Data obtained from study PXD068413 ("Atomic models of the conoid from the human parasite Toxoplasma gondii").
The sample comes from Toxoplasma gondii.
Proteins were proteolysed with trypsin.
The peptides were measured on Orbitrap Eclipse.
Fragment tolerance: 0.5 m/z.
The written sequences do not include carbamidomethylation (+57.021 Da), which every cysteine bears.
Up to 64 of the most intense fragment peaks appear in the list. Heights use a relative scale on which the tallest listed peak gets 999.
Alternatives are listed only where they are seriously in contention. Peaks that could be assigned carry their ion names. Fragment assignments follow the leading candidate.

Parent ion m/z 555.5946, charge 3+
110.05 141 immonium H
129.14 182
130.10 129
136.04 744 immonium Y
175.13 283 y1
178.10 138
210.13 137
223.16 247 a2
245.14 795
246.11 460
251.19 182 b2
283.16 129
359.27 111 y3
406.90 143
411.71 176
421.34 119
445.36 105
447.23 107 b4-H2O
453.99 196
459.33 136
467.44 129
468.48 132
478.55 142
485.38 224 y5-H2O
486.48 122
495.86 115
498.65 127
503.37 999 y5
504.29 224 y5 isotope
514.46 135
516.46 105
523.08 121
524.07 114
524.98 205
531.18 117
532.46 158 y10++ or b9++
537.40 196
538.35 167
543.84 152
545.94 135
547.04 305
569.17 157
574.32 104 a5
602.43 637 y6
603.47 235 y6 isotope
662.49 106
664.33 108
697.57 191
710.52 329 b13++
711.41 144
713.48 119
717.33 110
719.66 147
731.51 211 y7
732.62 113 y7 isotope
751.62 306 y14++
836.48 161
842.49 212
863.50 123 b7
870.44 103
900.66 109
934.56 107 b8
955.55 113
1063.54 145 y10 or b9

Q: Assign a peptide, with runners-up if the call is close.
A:
1. YSVDHM[Oxidation]NAEVGSIAR, 99%

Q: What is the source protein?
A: Uncharacterized protein (TGME49_215350, A0A125YJP3), residues 95 to 109.

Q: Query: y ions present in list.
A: y1, y3, y5, y6, y7 and y14.

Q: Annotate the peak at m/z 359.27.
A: Peak at m/z 359.27, assigned y3: the last 3 residues (IAR), charge 1+.

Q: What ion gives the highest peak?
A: That's y5 at m/z 503.37, in other words the last 5 residues (GSIAR), charge 1+.